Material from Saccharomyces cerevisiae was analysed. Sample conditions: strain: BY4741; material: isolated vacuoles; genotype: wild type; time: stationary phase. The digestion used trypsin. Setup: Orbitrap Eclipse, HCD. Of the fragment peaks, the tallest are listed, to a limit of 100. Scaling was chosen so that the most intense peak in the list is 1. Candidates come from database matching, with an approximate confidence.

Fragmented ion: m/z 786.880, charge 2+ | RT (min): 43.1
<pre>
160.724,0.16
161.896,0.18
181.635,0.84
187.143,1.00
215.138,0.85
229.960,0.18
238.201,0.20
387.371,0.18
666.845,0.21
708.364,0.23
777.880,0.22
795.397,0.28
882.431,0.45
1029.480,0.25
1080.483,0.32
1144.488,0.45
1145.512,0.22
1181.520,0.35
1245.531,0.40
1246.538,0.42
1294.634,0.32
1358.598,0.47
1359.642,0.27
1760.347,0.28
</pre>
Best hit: TILTDM[+15.9949]SSYADALR (confidence 99%)
Theoretical neutral mass: 1571.7501 Da | Bond coverage: 6 of 13 | Source protein: V-type proton ATPase subunit B (VMA2, P16140) | Protein positions: 276-289 | Organism: Saccharomyces cerevisiae | Order not fixed by the main ion series: T1-I2, D5-M6, Y9-R14
Identified fragments:
ion	m/z
y6	708.36
y7	795.40
y8	882.43
y10	1144.49
y11	1245.53
b2	215.14
a2	187.14
prec-H2O^2	777.88
y11 13C	1246.54